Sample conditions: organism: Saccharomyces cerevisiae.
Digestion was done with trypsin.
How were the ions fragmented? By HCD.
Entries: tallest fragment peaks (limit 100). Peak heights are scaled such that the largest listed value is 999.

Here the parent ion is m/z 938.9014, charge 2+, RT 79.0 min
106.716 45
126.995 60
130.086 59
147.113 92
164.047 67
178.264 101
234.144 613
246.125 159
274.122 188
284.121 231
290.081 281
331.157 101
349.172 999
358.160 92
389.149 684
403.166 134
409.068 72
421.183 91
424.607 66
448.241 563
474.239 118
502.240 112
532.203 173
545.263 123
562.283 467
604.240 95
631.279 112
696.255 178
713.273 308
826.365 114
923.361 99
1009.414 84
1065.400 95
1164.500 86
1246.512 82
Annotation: y1 (147.113), y2 (234.144), y3 (349.172), y4 (448.241), y5 (562.283), y6 (713.273), y7 (826.365), y10 (1246.512), b2 (274.122), b3 (389.149), b4 (502.240), b5 (631.279), y1-NH3 (130.086), y3-H2O (331.157), y5-NH3 (545.263), y6-NH3 (696.255), a2 (246.125), a4 (474.239), C[+71.0371]D internal (290.081), DIE internal (358.160), C[+71.0371]DI internal (403.166)
Best match: VC[+71.0371]DIEYEQLC[+47.9847]NVDSK - 40%
Observed mass: 1875.788 Da